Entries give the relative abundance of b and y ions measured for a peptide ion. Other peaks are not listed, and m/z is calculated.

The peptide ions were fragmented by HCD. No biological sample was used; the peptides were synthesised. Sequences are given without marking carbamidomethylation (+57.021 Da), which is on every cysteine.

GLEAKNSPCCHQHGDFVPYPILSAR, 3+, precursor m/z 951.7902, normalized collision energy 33
171.1128 277 b(2)
175.1190 145 y(1)
300.1554 240 b(3)
371.1925 90 b(4)
613.3304 60 b(6)
656.4090 263 y(6)
700.3624 76 b(7)
819.4723 55 y(7)
916.5251 999 y(8)
1015.5935 117 y(9)
1162.6619 191 y(10)
1334.7103 175 y(12)
1471.7692 138 y(13)

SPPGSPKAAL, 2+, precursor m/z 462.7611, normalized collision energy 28
132.1019 25 y(1)
185.0921 333 b(2)
203.1390 22 y(2)
274.1761 4 y(3)
282.1448 26 b(3)
339.1663 13 b(4)
370.7187 223 y(8)++
397.2138 8 b(9)++
402.2711 6 y(4)
419.2451 337 y(9)++
426.1983 10 b(5)
499.3239 104 y(5)
586.3559 33 y(6)
643.3774 85 y(7)
651.3461 5 b(7)
740.4301 999 y(8)
793.4203 17 b(9)
837.4828 5 y(9)

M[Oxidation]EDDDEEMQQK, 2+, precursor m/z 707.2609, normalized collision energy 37
147.1128 502 y(1)
275.1714 886 y(2)
277.0853 383 b(2)
403.2299 259 y(3)
534.2704 999 y(4)
907.3826 388 y(7)
1137.4364 431 y(9)

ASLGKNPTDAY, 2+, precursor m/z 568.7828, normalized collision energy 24
159.0764 332 b(2)
182.0812 999 y(1)
253.1183 570 y(2)
272.1605 43 b(3)
329.1819 65 b(4)
334.6899 5 b(7)++
368.1452 94 y(3)
385.2138 41 b(8)++
433.2061 3 y(8)++
442.7273 520 b(9)++
457.2769 93 b(5)
478.2458 365 b(10)++
489.7482 625 y(9)++
533.2642 86 y(10)++
566.2457 217 y(5)
571.3198 198 b(6)
668.3726 15 b(7)
680.2886 56 y(6)
769.4203 132 b(8)
808.3835 71 y(7)
865.4050 565 y(8)
884.4472 360 b(9)
955.4843 344 b(10)
978.4891 184 y(9)
1065.5211 15 y(10)

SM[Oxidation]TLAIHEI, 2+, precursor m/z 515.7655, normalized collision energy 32
132.1019 92 y(1)
235.0747 524 b(2)
261.1445 41 y(2)
336.1224 192 b(3)
398.2034 999 y(3)
511.2875 130 y(4)
582.3246 456 y(5)
695.4086 232 y(6)
796.4564 400 y(7)

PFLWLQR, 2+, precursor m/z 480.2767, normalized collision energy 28
175.1190 65 y(1)
245.1284 639 b(2)
303.1775 57 y(2)
358.2125 226 b(3)
358.2161 226 y(5)++
416.2616 202 y(3)
431.7503 19 y(6)++
544.2918 42 b(4)
602.3409 655 y(4)
657.3759 18 b(5)
715.4250 999 y(5)
862.4934 534 y(6)

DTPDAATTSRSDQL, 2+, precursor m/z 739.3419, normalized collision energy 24
132.1019 2 y(1)
217.0819 42 b(2)
260.1605 22 y(2)
314.1347 2 b(3)
375.1874 6 y(3)
429.1616 10 b(4)
462.2195 10 y(4)
500.1987 49 b(5)
552.2518 3 b(11)++
571.2358 51 b(6)
609.7653 4 b(12)++
618.3206 21 y(5)
631.3046 999 y(12)++
672.2835 22 b(7)
673.7946 43 b(13)++
681.8284 18 y(13)++
705.3526 51 y(6)
773.3312 8 b(8)
806.4003 76 y(7)
860.3632 3 b(9)
907.4479 141 y(8)
978.4850 103 y(9)
1016.4644 14 b(10)
1049.5222 38 y(10)
1103.4963 10 b(11)
1164.5491 23 y(11)
1218.5233 22 b(12)
1261.6019 57 y(12)
1346.5819 3 b(13)

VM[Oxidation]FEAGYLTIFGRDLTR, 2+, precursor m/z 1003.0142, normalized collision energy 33
175.1190 584 y(1)
247.1111 241 b(2)
276.1666 61 y(2)
389.2507 999 y(3)
394.1795 117 b(3)
489.2800 37 y(8)++
504.2776 140 y(4)
523.2221 69 b(4)
539.8038 45 y(9)++
596.3458 90 y(10)++
651.2807 100 b(6)
677.8775 48 y(11)++
706.3882 146 y(12)++
717.4002 61 y(6)
741.9068 767 y(13)++
806.4281 112 y(14)++
814.3440 33 b(7)
864.4686 108 y(7)
879.9623 357 y(15)++
953.4800 91 y(16)++
1078.6003 104 y(9)
1191.6844 85 y(10)
1411.7692 96 y(12)
1482.8064 84 y(13)
1616.7777 57 b(14)

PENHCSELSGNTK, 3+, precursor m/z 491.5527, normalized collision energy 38
147.1128 304 y(1)
227.1026 212 b(2)
239.6059 188 b(4)++
248.1605 421 y(2)
253.6321 8 y(5)++
319.6212 226 b(5)++
341.1456 284 b(3)
362.2034 159 y(3)
363.1372 270 b(6)++
419.2249 394 y(4)
427.6585 226 b(7)++
478.2045 319 b(4)
484.2005 35 b(8)++
506.2569 999 y(5)
527.7166 23 b(9)++
556.2273 10 b(10)++
566.7562 101 y(10)++
619.3409 434 y(6)
623.7776 30 y(11)++
638.2351 98 b(5)
688.2990 10 y(12)++
725.2672 93 b(6)
748.3835 119 y(7)
835.4156 226 y(8)
854.3098 224 b(7)
967.3938 38 b(8)
995.4462 142 y(9)
1111.4473 25 b(10)
1132.5051 12 y(10)

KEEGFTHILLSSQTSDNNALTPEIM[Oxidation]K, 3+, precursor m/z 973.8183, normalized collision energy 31
147.1128 46 y(1)
258.1448 46 b(2)
294.1482 330 y(2)
387.1874 42 b(3)
407.2323 140 y(3)
415.1956 290 b(7)++
471.7376 252 b(8)++
528.2797 174 b(9)++
584.8217 111 b(10)++
591.2773 52 b(5)
628.3377 78 b(11)++
633.3276 999 y(5)
671.8537 48 b(12)++
692.3250 58 b(6)
734.3753 396 y(6)
735.8830 64 b(13)++
829.3839 175 b(7)
847.4594 220 y(7)
918.4965 138 y(8)
942.4680 320 b(8)
944.4578 96 b(17)++
1036.9978 95 b(19)++
1055.5520 211 b(9)
1093.5398 55 b(20)++
1168.6361 181 b(10)
1255.6681 70 b(11)
1348.6414 86 y(12)
1449.6890 77 y(13)

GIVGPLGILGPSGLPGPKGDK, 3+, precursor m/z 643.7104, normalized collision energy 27
147.1128 170 y(1)
171.1128 370 b(2)
270.1812 161 b(3)
327.2027 112 b(4)
349.6952 174 y(7)++
526.7904 101 y(11)++
537.3395 94 b(6)
555.3011 203 y(12)++
611.8431 366 y(13)++
668.3852 119 y(14)++
696.8959 296 y(15)++
698.3832 319 y(7)
801.9643 635 y(17)++
830.4750 999 y(18)++
880.0093 565 y(19)++
1052.5735 101 y(11)
1109.5950 175 y(12)

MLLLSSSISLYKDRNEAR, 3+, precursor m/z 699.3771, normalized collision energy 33
175.1190 83 y(1)
245.1318 644 b(2)
246.1561 147 y(2)
323.1750 11 y(5)++
358.2159 279 b(3)
375.1987 9 y(3)
471.3000 19 b(4)
489.2416 28 y(4)
526.2676 12 y(8)++
558.3320 12 b(5)
582.8096 14 y(9)++
626.3256 59 y(10)++
645.3427 93 y(5)
682.8677 40 y(11)++
726.3837 92 y(12)++
726.3943 92 b(13)++
769.8997 270 y(13)++
813.4157 999 y(14)++
861.4664 92 b(15)++
869.9578 770 y(15)++
888.4646 6 y(7)
926.4998 779 y(16)++
983.0418 99 y(17)++
1208.6595 7 b(11)
1251.6440 6 y(10)
1451.7601 8 y(12)